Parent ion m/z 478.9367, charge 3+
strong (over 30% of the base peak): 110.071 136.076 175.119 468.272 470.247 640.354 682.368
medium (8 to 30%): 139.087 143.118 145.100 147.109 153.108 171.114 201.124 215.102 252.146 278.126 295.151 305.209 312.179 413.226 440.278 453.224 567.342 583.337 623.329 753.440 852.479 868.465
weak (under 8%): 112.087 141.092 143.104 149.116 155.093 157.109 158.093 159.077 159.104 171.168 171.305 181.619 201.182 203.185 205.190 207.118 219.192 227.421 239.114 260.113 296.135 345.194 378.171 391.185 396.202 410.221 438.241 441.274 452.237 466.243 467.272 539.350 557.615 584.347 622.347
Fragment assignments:
mz,ion
175.119,y1 +R
312.179,y2 +H
413.226,y3 +T
207.118,y3 2+
470.247,y4 +G
583.337,y5 +L
640.354,y6 +G
753.440,y7 +L
868.465,y8 +D
468.272,b1 +[+304.2054]-Y
567.342,b2 +V
682.368,b3 +D
852.479,b5 +LG
157.109,y1-H2O
158.093,y1-NH3
295.151,y2-NH3
396.202,y3-NH3
452.237,y4-H2O
453.224,y4-NH3
622.347,y6-H2O
623.329,y6-NH3
440.278,a1
539.350,a2
143.118,int LG-CO
159.077,int GT
171.114,int LG
215.102,int VD
239.114,int TH
278.126,int GTH-H2O
296.135,int GTH
110.071,H immonium
112.087,R-NH3 immonium
136.076,Y immonium
Putative peptide: [+304.2054]-YVDLGLGTHR
Assignment confidence: near certain, 99%
Mods: an iTRAQ 8-plex tag on the N-terminus | Chemical formula: C57[13C]7H103N18[15N]O18 | Theoretical neutral mass: 1433.7934 Da | Precursor mass error: -3.5 ppm | Intensity explained: 76% | Backbone bonds with an ion: 9 of 9 | Measured neutral mass: 1433.788 Da | Residues whose order the peaks leave open: none

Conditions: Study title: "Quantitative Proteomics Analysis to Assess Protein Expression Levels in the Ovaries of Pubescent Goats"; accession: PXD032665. This one is from Capra hircus. Sample conditions: strain: Anhui white goat; material: ovary; itraq mix: prepubertal and pubertal ovaries. The protease here was trypsin. The instrument in this experiment was Q Exactive HF.